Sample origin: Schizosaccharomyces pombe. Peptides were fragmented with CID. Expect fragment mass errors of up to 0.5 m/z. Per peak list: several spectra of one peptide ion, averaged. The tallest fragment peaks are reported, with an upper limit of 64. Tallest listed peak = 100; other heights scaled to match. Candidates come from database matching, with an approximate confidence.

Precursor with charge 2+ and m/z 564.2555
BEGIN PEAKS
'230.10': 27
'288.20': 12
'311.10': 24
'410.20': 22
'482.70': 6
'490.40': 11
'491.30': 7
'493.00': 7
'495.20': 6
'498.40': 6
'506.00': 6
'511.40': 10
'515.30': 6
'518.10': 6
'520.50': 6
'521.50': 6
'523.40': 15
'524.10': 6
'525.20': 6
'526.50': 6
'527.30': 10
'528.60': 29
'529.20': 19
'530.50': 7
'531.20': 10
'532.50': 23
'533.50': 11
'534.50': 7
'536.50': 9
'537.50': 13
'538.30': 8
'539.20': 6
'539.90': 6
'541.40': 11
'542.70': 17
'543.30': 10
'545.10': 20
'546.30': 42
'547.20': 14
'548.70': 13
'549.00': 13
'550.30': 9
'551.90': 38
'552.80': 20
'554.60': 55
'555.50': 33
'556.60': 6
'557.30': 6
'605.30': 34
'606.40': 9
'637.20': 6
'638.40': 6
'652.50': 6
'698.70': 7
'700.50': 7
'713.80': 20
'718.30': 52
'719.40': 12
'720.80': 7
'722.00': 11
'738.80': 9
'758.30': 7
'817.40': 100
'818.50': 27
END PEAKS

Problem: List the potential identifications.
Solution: YM(ox)VIDEADR, 99%

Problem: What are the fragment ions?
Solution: b2 at 311.10, b3 at 410.20, y8²⁺ at 482.70, b4 at 523.40, y5 at 605.30, y5 13C at 606.40, y6 at 718.30, y6 13C at 719.40, y7 at 817.40, y7 13C at 818.50

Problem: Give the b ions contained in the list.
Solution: b2, b3 and b4.

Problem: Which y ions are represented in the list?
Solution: y5, y6, y7 and y8.